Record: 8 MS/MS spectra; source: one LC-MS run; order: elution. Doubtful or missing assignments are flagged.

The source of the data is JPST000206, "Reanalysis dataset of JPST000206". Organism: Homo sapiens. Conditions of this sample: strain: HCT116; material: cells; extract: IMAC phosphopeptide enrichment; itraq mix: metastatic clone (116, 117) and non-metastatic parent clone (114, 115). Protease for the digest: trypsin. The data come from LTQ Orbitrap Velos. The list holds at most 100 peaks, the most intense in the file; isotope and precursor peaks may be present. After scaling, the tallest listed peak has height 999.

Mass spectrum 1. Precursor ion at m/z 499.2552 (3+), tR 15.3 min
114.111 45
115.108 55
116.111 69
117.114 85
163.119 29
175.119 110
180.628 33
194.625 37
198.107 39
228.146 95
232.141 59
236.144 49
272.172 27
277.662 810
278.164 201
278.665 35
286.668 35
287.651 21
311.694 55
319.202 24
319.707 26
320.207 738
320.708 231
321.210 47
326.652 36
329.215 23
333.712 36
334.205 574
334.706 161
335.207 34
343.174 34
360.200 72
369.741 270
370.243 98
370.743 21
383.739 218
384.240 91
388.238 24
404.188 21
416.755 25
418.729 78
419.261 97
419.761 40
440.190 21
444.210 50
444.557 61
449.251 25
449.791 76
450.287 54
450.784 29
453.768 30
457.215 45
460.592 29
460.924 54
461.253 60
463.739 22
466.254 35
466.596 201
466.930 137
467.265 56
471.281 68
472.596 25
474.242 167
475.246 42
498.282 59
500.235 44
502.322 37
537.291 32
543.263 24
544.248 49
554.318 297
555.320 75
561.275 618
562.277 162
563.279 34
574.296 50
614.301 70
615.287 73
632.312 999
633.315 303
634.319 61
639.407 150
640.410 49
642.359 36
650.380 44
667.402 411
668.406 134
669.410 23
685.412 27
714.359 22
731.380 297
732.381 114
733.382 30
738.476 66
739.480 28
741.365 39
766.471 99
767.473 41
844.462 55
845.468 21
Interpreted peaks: 175.12 = y1 +R, 232.14 = y2 +G, 360.20 = y3 +Q, 474.24 = y4 +N, 561.28 = y5 +S, 632.31 = y6 +A, 731.38 = y7 +V, 844.46 = y8 +I, 194.63 = b2++ +[+144.1021]-RS, 326.65 = b4++ +PS[+79.9663], 343.17 = y3-NH3, 457.22 = y4-NH3, 543.26 = y5-H2O, 544.25 = y5-NH3, 614.30 = y6-H2O, 615.29 = y6-NH3, 714.36 = y7-NH3, 554.32 = b4-H3PO4, 277.66 = b4-H3PO4++, 667.40 = b5-H3PO4, 334.21 = b5-H3PO4++, 766.47 = b6-H3PO4, 383.74 = b6-H3PO4++, 419.26 = b7-H3PO4++, 466.60 = parent-H3PO4+++, 114.11 = reporter ion, 115.11 = reporter ion, 116.11 = reporter ion, 117.11 = reporter ion, 278.16 = b4-H3PO4++ M+1, 278.67 = b4-H3PO4++ M+2, 334.71 = b5-H3PO4++ M+1, 335.21 = b5-H3PO4++ M+2, 384.24 = b6-H3PO4++ M+1, 419.76 = b7-H3PO4++ M+1, 466.93 = parent-H3PO4+++ M+1, 467.27 = parent-H3PO4+++ M+2, 475.25 = y4 M+1, 555.32 = b4-H3PO4 M+1, 562.28 = y5 M+1, 563.28 = y5 M+2, 633.32 = y6 M+1, 634.32 = y6 M+2, 668.41 = b5-H3PO4 M+1, 669.41 = b5-H3PO4 M+2, 732.38 = y7 M+1, 733.38 = y7 M+2, 767.47 = b6-H3PO4 M+1, 845.47 = y8 M+1
Likeliest peptide: [+144.1021]-RSPS[+79.9663]IVASNQGR 99%
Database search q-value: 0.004
Protein match: Actin filament-associated protein 1-like 1 (AFAP1L1, Q8TED9)

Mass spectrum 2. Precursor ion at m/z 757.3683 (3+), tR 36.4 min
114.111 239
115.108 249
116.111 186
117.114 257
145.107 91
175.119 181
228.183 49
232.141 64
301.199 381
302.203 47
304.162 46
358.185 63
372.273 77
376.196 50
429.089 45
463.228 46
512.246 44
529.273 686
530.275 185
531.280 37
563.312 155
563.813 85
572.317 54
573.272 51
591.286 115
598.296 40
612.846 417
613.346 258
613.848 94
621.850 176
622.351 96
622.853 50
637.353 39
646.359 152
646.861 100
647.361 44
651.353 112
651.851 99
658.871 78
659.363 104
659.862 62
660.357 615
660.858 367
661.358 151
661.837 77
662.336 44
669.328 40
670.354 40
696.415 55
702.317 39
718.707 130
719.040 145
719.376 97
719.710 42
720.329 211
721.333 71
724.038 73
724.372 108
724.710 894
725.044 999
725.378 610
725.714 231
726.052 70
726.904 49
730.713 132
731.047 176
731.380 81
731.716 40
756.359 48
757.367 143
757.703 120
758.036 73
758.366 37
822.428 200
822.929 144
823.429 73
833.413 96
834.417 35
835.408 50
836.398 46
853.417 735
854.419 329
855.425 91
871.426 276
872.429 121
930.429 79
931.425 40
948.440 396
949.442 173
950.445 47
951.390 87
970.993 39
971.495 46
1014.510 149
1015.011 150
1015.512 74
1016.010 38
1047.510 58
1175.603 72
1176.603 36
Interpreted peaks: 175.12 = y1 +R, 304.16 = y2 +E, 529.27 = y4 +PQ, 951.39 = y8, 661.84 = y10++ +VK[+144.1021], 232.14 = b1 +[+144.1021]-S, 376.20 = b3 +GS, 463.23 = b4 +S, 591.29 = b5 +Q, 720.33 = b6 +E, 833.41 = b7 +L, 948.44 = b8 +D, 1047.51 = b9 +V, 660.36 = b10++ +K[+144.1021], 512.25 = y4-NH3, 598.30 = y5-H3PO4, 669.33 = y6-H3PO4, 853.42 = y8-H3PO4, 563.31 = y9-H3PO4++, 612.85 = y10-H3PO4++, 670.35 = y11-H3PO4++, 726.90 = y12-H3PO4++, 970.99 = y17-H3PO4++, 358.19 = b3-H2O, 573.27 = b5-H2O, 702.32 = b6-H2O, 930.43 = b8-H2O, 651.35 = b10-H2O++, 822.43 = b14-H3PO4++, 724.71 = parent-H3PO4+++, 757.37 = parent+++, 372.27 = int VK[+144.1021], 145.11 = tag ion, 114.11 = reporter ion, 115.11 = reporter ion, 116.11 = reporter ion, 117.11 = reporter ion, 530.28 = y4 M+1, 531.28 = y4 M+2, 563.81 = y9-H3PO4++ M+1, 613.35 = y10-H3PO4++ M+1, 613.85 = y10-H3PO4++ M+2, 651.85 = b10-H2O++ M+1, 660.86 = b10++ M+1, 661.36 = b10++ M+2, 662.34 = y10++ M+1, 721.33 = b6 M+1, 725.04 = parent-H3PO4+++ M+1, 725.38 = parent-H3PO4+++ M+2, 725.71 = parent-H3PO4+++ M+3, 757.70 = parent+++ M+1, 758.04 = parent+++ M+2, 758.37 = parent+++ M+3, 822.93 = b14-H3PO4++ M+1, 823.43 = b14-H3PO4++ M+2, 834.42 = b7 M+1, 854.42 = y8-H3PO4 M+1, 855.43 = y8-H3PO4 M+2, 931.43 = b8-H2O M+1, 949.44 = b8 M+1, 950.45 = b8 M+2, 971.50 = y17-H3PO4++ M+1
Likeliest peptide: [+144.1021]-SGSSQELDVK[+144.1021]PSAS[+79.9663]PQER 95%
Protein match: Serine/arginine repetitive matrix protein 2 (SRRM2, Q9UQ35)

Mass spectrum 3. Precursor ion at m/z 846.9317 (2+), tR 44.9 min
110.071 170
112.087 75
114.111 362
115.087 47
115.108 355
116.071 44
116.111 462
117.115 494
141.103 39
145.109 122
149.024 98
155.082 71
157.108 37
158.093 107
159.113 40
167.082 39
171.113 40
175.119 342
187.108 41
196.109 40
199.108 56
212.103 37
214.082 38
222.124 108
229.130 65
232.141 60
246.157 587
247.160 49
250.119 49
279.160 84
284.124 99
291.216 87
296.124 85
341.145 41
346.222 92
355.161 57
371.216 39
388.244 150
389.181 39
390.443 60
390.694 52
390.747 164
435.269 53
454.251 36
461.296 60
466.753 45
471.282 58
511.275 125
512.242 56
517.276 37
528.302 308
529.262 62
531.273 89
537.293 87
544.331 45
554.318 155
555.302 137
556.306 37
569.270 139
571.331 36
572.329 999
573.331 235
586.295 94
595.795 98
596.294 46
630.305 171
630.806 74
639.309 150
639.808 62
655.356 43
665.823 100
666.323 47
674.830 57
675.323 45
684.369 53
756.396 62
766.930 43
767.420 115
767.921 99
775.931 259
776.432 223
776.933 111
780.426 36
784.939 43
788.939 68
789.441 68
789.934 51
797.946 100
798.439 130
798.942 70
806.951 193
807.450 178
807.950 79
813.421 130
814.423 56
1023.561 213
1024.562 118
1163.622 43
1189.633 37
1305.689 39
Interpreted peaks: 175.12 = y1 +R, 246.16 = y2 +A, 586.30 = y6, 756.40 = y8 +GL, 813.42 = y9 +G, 1023.56 = y11 +PL, 232.14 = b1 +[+144.1021]-S, 388.24 = b2 +R, 157.11 = y1-H2O, 158.09 = y1-NH3, 229.13 = y2-NH3, 512.24 = y5-NH3, 569.27 = y6-NH3, 371.22 = b2-NH3, 471.28 = b3-H2O, 572.33 = b4-H3PO4, 461.30 = a3, 797.95 = parent-H3PO4++, 155.08 = int GP, 171.11 = int LG, 212.10 = int GPG, 284.12 = int PGE, 341.15 = int GPGE, 355.16 = int PGEA, 112.09 = imm. R-NH3, 145.11 = tag ion, 114.11 = reporter ion, 115.11 = reporter ion, 116.11 = reporter ion, 117.12 = reporter ion, 247.16 = y2 M+1, 573.33 = b4-H3PO4 M+1, 798.44 = parent-H3PO4++ M+1, 798.94 = parent-H3PO4++ M+2, 814.42 = y9 M+1, 1024.56 = y11 M+1
Likeliest peptide: [+144.1021]-SRTT[+79.9663]PLGGLGPGEAR 90%; or [+144.1021]-SRT[+79.9663]TPLGGLGPGEAR 5%
Protein match: Fibrosin-1-like protein (FBRSL1, Q9HCM7)

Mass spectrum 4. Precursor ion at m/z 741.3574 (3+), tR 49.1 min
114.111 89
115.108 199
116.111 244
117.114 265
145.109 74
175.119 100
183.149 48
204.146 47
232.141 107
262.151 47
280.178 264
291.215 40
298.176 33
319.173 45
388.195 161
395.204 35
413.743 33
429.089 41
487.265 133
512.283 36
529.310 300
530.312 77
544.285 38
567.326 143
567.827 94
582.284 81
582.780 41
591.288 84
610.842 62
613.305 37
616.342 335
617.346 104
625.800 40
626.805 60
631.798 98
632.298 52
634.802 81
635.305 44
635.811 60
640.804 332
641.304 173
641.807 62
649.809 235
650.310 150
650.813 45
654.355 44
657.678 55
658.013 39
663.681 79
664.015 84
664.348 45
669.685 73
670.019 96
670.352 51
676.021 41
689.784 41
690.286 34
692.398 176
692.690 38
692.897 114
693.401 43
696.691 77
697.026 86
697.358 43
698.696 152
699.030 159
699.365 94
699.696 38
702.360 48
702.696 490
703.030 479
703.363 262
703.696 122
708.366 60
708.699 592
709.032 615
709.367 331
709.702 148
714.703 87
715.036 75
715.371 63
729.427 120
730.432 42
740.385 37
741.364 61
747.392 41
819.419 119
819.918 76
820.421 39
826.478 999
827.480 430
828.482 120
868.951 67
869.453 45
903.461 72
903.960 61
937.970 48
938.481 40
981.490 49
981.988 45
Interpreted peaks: 175.12 = y1 +R, 262.15 = y2 +S, 529.31 = y5 +PAV, 616.34 = y6 +S, 729.43 = y7 +I, 826.48 = y8 +P, 413.74 = y8++, 232.14 = b1 +[+144.1021]-S, 512.28 = y5-NH3, 649.81 = b12-H3PO4++, 204.15 = a1, 708.70 = parent-H3PO4+++, 741.36 = parent+++, 298.18 = int PIS, 145.11 = tag ion, 114.11 = reporter ion, 115.11 = reporter ion, 116.11 = reporter ion, 117.11 = reporter ion, 530.31 = y5 M+1, 617.35 = y6 M+1, 650.31 = b12-H3PO4++ M+1, 650.81 = b12-H3PO4++ M+2, 709.03 = parent-H3PO4+++ M+1, 709.37 = parent-H3PO4+++ M+2, 709.70 = parent-H3PO4+++ M+3, 730.43 = y7 M+1, 827.48 = y8 M+1, 828.48 = y8 M+2
Likeliest peptide: [+144.1021]-SRSSSVGSSSS[+79.9663]YPISPAVSR 25%; or [+144.1021]-SRSSSVGSSS[+79.9663]SYPISPAVSR 20%; or [+144.1021]-SRSSSVGS[+79.9663]SSSYPISPAVSR 10%; or [+144.1021]-SRSSSVGSS[+79.9663]SSYPISPAVSR 10%

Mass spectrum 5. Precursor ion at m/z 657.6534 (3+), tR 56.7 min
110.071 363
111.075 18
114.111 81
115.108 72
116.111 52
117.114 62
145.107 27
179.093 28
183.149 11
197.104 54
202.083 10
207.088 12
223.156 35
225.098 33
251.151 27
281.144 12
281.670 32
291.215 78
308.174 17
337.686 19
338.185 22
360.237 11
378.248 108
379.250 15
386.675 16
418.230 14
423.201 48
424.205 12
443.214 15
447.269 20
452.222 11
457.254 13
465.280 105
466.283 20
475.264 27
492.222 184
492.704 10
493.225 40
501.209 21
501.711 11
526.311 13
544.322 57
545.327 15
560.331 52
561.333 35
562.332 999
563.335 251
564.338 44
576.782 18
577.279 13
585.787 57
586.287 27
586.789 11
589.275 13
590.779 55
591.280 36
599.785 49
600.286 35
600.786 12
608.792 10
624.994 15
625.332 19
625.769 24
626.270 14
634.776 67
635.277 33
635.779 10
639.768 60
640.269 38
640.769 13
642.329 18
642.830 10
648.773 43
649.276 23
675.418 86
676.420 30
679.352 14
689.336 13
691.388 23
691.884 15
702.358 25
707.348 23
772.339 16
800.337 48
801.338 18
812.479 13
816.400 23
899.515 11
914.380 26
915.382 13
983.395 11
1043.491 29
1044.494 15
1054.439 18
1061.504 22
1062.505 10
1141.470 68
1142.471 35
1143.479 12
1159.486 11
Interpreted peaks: 291.22 = y1 +K[+144.1021], 378.25 = y2 +S, 465.28 = y3 +S, 562.33 = y4 +P, 281.67 = y4++, 675.42 = y5 +I, 812.48 = y6 +H, 899.52 = y7 +S, 691.39 = y12++, 308.17 = b1 +[+144.1021]-Y, 423.20 = b2 +D, 800.34 = b5 +S[+79.9663]PI, 914.38 = b6 +N, 1159.49 = b9 +SAS, 648.77 = b10++ +H, 360.24 = y2-H2O, 447.27 = y3-H2O, 544.32 = y4-H2O, 492.22 = b3-H3PO4, 589.28 = b4-H3PO4, 702.36 = b5-H3PO4, 816.40 = b6-H3PO4, 983.40 = b7-H2O, 1054.44 = b8-H2O, 1061.50 = b9-H3PO4, 1141.47 = b9-H2O, 599.79 = b10-H3PO4++, 639.77 = b10-H2O++, 772.34 = a5, 624.99 = parent-H3PO4+++, 197.10 = int SH-CO, 202.08 = int NS, 207.09 = int SH-H2O, 223.16 = int HI-CO, 225.10 = int SH, 251.15 = int HI, 338.19 = int SHI, 110.07 = imm. H, 145.11 = tag ion, 114.11 = reporter ion, 115.11 = reporter ion, 116.11 = reporter ion, 117.11 = reporter ion, 111.08 = imm. H M+1, 379.25 = y2 M+1, 424.21 = b2 M+1, 466.28 = y3 M+1, 493.23 = b3-H3PO4 M+1, 545.33 = y4-H2O M+1, 563.34 = y4 M+1, 564.34 = y4 M+2, 600.29 = b10-H3PO4++ M+1, 600.79 = b10-H3PO4++ M+2, 625.33 = parent-H3PO4+++ M+1, 640.27 = b10-H2O++ M+1, 640.77 = b10-H2O++ M+2, 649.28 = b10++ M+1, 676.42 = y5 M+1, 691.88 = y12++ M+1, 801.34 = b5 M+1, 915.38 = b6 M+1, 1062.51 = b9-H3PO4 M+1, 1142.47 = b9-H2O M+1, 1143.48 = b9-H2O M+2
Likeliest peptide: [+144.1021]-YDS[+79.9663]PINSASHIPSSK[+144.1021] 99%
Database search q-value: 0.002
Protein match: Actin-binding LIM protein 1 (ABLIM1, O14639)

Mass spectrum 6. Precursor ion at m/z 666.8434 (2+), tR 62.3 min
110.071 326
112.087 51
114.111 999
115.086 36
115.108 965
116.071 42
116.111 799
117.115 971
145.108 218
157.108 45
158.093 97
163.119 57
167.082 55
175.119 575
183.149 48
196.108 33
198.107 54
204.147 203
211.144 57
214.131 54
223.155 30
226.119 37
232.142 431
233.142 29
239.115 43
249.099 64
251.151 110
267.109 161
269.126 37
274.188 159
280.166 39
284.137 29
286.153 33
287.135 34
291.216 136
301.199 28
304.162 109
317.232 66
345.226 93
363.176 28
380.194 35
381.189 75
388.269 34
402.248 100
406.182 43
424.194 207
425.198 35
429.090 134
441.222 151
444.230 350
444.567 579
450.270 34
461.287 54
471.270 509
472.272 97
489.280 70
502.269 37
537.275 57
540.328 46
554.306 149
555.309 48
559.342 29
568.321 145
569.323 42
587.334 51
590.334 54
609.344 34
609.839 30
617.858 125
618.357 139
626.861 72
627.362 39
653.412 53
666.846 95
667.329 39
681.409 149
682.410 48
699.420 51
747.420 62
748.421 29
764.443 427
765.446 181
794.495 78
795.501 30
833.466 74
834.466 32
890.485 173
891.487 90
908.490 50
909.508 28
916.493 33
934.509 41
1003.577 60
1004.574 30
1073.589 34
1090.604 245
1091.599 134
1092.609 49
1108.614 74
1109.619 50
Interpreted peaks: 175.12 = y1 +R, 304.16 = y2 +E, 441.22 = y3 +H, 554.31 = y4 +L, 764.44 = y6 +PL, 232.14 = b1 +[+144.1021]-S, 345.23 = b2 +L, 402.25 = b3 +G, 157.11 = y1-H2O, 158.09 = y1-NH3, 286.15 = y2-H2O, 287.14 = y2-NH3, 424.19 = y3-NH3, 537.28 = y4-NH3, 747.42 = y6-NH3, 833.47 = y7-H3PO4, 890.49 = y8-H3PO4, 1003.58 = y9-H3PO4, 471.27 = b4-H3PO4, 568.32 = b5-H3PO4, 681.41 = b6-H3PO4, 794.50 = b7-H3PO4, 204.15 = a1, 317.23 = a2, 617.86 = parent-H3PO4++, 666.85 = parent++, 183.15 = int PL-CO, 211.14 = int PL, 223.16 = int LH-CO, 239.12 = int HE-CO, 249.10 = int HE-H2O, 251.15 = int LH, 267.11 = int HE, 380.19 = int LHE, 461.29 = int PLLH, 590.33 = int PLLHE, 110.07 = imm. H, 112.09 = imm. R-NH3, 145.11 = tag ion, 114.11 = reporter ion, 115.11 = reporter ion, 116.11 = reporter ion, 117.12 = reporter ion, 233.14 = b1 M+1, 425.20 = y3-NH3 M+1, 472.27 = b4-H3PO4 M+1, 555.31 = y4 M+1, 569.32 = b5-H3PO4 M+1, 618.36 = parent-H3PO4++ M+1, 682.41 = b6-H3PO4 M+1, 748.42 = y6-NH3 M+1, 765.45 = y6 M+1, 795.50 = b7-H3PO4 M+1, 834.47 = y7-H3PO4 M+1, 891.49 = y8-H3PO4 M+1, 1004.57 = y9-H3PO4 M+1
Likeliest peptide: [+144.1021]-SLGS[+79.9663]PLLHER 99%
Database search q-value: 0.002
Protein match: TRAF family member-associated NF-kappa-B activator (TANK, Q92844)

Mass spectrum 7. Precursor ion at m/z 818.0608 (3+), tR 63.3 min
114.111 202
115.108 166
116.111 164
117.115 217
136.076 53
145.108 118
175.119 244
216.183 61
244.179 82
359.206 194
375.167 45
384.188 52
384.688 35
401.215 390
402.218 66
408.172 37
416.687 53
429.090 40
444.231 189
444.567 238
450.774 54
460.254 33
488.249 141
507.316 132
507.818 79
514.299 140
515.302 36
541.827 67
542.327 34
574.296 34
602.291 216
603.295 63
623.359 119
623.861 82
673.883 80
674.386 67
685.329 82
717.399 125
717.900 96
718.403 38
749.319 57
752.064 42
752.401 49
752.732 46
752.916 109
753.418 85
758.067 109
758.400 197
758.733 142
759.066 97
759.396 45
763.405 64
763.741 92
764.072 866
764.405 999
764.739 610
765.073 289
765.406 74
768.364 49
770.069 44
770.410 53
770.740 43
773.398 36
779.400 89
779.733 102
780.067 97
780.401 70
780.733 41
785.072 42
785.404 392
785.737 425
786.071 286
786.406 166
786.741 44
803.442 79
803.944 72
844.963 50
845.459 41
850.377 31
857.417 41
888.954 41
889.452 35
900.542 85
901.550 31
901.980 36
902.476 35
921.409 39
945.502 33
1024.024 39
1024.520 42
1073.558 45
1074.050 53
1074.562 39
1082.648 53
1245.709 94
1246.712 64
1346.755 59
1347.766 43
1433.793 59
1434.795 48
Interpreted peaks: 175.12 = y1 +R, 401.22 = y3 +PE, 514.30 = y4 +I, 900.54 = y6 +NK[+144.1021], 450.77 = y6++, 507.32 = y7++ +L, 244.18 = b1 +[+144.1021]-V, 359.21 = b2 +D, 488.25 = b3 +E, 602.29 = b4 +N, 850.38 = b6 +M[+15.9949]T, 921.41 = b7 +A, 384.19 = y3-NH3, 1082.65 = y8-H3PO4, 541.83 = y8-H3PO4++, 1245.71 = y9-H3PO4, 623.36 = y9-H3PO4++, 1346.76 = y10-H3PO4, 673.88 = y10-H3PO4++, 1433.79 = y11-H3PO4, 717.40 = y11-H3PO4++, 752.92 = y12-H3PO4++, 803.44 = y13-H3PO4++, 685.33 = b5-CH4SO, 857.42 = b7-CH4SO, 216.18 = a1, 460.25 = a3, 574.30 = a4, 785.40 = parent-H3PO4+++, 136.08 = imm. Y, 145.11 = tag ion, 114.11 = reporter ion, 115.11 = reporter ion, 116.11 = reporter ion, 117.12 = reporter ion, 402.22 = y3 M+1, 507.82 = y7++ M+1, 515.30 = y4 M+1, 542.33 = y8-H3PO4++ M+1, 603.30 = b4 M+1, 623.86 = y9-H3PO4++ M+1, 674.39 = y10-H3PO4++ M+1, 717.90 = y11-H3PO4++ M+1, 718.40 = y11-H3PO4++ M+2, 753.42 = y12-H3PO4++ M+1, 785.74 = parent-H3PO4+++ M+1, 786.07 = parent-H3PO4+++ M+2, 786.41 = parent-H3PO4+++ M+3, 803.94 = y13-H3PO4++ M+1, 901.55 = y6 M+1, 1246.71 = y9-H3PO4 M+1, 1347.77 = y10-H3PO4 M+1, 1434.80 = y11-H3PO4 M+1
Likeliest peptide: [+144.1021]-VDENM[+15.9949]TASTYS[+79.9663]LNK[+144.1021]IPER 99%
Protein match: Protein TANC2 (TANC2, Q9HCD6)

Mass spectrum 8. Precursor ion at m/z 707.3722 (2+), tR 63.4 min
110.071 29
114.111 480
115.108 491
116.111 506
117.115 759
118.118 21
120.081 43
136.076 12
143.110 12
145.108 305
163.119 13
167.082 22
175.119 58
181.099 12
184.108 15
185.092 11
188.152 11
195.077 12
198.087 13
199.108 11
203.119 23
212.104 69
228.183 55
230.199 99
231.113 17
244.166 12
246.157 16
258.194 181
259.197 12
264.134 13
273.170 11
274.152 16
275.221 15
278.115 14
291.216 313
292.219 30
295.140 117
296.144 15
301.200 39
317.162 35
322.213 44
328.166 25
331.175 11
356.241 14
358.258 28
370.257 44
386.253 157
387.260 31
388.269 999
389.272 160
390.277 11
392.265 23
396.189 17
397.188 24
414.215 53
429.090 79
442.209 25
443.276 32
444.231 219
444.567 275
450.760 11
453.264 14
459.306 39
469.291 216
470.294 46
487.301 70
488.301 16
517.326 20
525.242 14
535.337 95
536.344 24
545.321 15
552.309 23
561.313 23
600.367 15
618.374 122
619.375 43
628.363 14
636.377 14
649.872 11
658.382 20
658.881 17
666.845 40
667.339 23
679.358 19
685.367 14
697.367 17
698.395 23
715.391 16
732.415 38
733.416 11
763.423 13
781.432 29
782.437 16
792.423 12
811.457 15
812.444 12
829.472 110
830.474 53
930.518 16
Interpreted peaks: 291.22 = y1 +K[+144.1021], 388.27 = y2 +P, 535.34 = y3 +F, 258.19 = b1 +[+144.1021]-L, 386.25 = b2 +Q, 487.30 = b3 +T, 698.40 = b5 +PN, 370.26 = y2-H2O, 517.33 = y3-H2O, 618.37 = y4-H3PO4, 732.42 = y5-H3PO4, 829.47 = y6-H3PO4, 930.52 = y7-H3PO4, 469.29 = b3-H2O, 781.43 = b6-H3PO4, 230.20 = a1, 358.26 = a2, 459.31 = a3, 658.38 = parent-H3PO4++, 181.10 = int TP-H2O, 184.11 = int PN-CO, 199.11 = int TP, 212.10 = int PN, 120.08 = imm. F, 145.11 = tag ion, 114.11 = reporter ion, 115.11 = reporter ion, 116.11 = reporter ion, 117.12 = reporter ion, 118.12 = reporter ion M+1, 259.20 = b1 M+1, 292.22 = y1 M+1, 387.26 = b2 M+1, 389.27 = y2 M+1, 390.28 = y2 M+2, 470.29 = b3-H2O M+1, 488.30 = b3 M+1, 536.34 = y3 M+1, 619.38 = y4-H3PO4 M+1, 658.88 = parent-H3PO4++ M+1, 733.42 = y5-H3PO4 M+1, 782.44 = b6-H3PO4 M+1, 830.47 = y6-H3PO4 M+1
Likeliest peptide: [+144.1021]-LQTPNT[+79.9663]FPK[+144.1021] 99%
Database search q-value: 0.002
Protein match: Nucleolar and coiled-body phosphoprotein 1 (NOLC1, Q14978)